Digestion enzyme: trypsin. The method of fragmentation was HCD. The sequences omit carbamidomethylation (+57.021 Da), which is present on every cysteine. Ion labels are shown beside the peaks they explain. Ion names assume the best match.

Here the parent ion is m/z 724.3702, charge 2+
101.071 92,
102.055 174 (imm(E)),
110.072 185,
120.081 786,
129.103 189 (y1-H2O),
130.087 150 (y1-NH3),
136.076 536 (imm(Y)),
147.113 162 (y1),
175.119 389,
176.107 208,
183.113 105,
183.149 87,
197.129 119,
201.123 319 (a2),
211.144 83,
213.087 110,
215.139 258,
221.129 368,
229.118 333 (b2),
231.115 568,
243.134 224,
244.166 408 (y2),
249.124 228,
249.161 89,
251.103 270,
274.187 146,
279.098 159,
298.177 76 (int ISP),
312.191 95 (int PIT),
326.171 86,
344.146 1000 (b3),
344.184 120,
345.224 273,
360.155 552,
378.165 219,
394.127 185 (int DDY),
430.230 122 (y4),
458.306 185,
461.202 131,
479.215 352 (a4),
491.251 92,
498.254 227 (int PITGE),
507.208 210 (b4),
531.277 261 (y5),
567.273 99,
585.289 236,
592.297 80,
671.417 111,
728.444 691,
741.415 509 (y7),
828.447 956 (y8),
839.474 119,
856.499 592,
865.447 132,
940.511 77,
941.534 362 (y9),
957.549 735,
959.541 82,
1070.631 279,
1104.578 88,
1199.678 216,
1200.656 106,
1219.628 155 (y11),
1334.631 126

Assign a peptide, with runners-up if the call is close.
IDDYISPITGEPK
Conf.: firm
Competing matches: none found
Another precursor seems to contribute: FTELTQGNVIAVR/2 at m/z 724.40, with 175.119 is y1, 249.124 is b2, 274.187 is y2, 345.224 is y3, 378.165 is b3, 458.306 is y4, 491.251 is b4, 592.297 is b5, 671.417 is y6, 728.444 is y7, 856.499 is y8, 957.549 is y9, 1070.631 is y10, 1199.678 is y11